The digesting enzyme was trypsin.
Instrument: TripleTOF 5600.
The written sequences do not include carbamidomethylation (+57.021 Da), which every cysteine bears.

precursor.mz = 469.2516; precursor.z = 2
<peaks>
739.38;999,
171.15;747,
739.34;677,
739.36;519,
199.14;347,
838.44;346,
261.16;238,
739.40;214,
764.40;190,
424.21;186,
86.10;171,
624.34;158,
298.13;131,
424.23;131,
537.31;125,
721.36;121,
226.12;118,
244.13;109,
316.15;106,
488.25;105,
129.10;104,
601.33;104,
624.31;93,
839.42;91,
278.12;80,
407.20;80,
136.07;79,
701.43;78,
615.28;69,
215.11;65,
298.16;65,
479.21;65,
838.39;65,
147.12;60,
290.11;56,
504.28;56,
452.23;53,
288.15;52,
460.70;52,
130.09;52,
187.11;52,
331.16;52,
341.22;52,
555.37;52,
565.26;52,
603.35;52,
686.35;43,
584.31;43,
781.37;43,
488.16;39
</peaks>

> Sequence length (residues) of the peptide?
It has 8 residues.

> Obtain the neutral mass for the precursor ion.
Using (m/z − 1.00728) × 2, the mass is 936.489 Da.

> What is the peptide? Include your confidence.
VVDSLYNK - very high, 99%

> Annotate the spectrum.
[(147.12, "y1 +K"), (261.16, "y2 +N"), (424.21, "y3 +Y"), (537.31, "y4 +L"), (624.34, "y5 +S"), (739.36, "y6 +D"), (838.44, "y7 +V"), (199.14, "b2 +VV"), (130.09, "y1-NH3"), (244.13, "y2-NH3"), (721.36, "y6-H2O"), (171.15, "a2"), (316.15, "internal-DSL"), (136.07, "Y immonium")]

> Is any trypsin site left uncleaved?
Zero missed sites.

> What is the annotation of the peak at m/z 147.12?
m/z 147.12 represents y1, namely the last residue (K), charge 1+.

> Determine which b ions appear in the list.
b2.

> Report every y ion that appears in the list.
y1, y2, y3, y4, y5, y6 and y7.